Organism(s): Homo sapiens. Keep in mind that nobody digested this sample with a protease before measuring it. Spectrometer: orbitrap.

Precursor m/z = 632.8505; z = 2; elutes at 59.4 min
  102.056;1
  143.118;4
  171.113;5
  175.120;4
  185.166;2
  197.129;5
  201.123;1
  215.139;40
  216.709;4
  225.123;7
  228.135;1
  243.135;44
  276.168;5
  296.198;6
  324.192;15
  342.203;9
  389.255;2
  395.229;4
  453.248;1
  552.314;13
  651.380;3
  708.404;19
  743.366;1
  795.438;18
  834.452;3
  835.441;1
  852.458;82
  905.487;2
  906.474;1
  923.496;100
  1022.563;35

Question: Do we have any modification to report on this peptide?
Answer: No, none to report.

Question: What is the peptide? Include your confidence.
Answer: ELVAGSGVYITR
Assignment confidence: secure

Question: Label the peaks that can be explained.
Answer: 102.056: a1 | 143.118: internal VA-CO | 171.113: internal VA | 175.120: y1 | 215.139: a2 | 225.123: b2-H2O | 228.135: internal VAG | 243.135: b2 | 276.168: y2 | 324.192: b3-H2O | 342.203: b3 | 389.255: y3 | 395.229: b4-H2O | 453.248: y9-H2O++ | 552.314: y4 | 651.380: y5 | 708.404: y6 | 795.438: y7 | 834.452: y8-H2O | 835.441: y8-NH3 | 852.458: y8 | 905.487: y9-H2O | 906.474: y9-NH3 | 923.496: y9 | 1022.563: y10

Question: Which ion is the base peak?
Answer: At m/z 923.496 the ion is y9, which denotes the last 9 residues (AGSGVYITR), charge 1+.

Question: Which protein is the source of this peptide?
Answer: Nucleus accumbens-associated protein 2 (NACC2, Q96BF6), residues 347 to 358.

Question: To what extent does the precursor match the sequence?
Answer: Using the theoretical m/z of 632.8484, one obtains an error of +3.3 ppm.

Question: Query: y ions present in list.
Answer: y1, y2, y3, y4, y5, y6, y7, y8, y9 and y10.